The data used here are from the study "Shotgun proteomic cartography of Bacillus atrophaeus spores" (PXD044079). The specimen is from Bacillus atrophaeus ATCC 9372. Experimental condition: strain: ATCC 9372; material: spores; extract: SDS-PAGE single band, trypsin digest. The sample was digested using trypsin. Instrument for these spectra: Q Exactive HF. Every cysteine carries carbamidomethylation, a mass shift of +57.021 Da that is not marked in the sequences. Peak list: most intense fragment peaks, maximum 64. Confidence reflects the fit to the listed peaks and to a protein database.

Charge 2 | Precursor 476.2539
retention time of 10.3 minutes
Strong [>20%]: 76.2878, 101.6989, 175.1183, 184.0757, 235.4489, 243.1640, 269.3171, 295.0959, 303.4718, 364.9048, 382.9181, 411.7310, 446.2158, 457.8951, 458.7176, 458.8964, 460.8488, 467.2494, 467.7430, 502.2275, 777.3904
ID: ERTDFKR
Chance of being right: 75%
Next best: none
Annotated peaks: 175.1183 -> y1 | 411.7310 -> y6(2+) | 467.2494 -> precursor-H2O(2+) | 467.7430 -> precursor-NH3(2+) | 502.2275 -> b4 | 777.3904 -> b6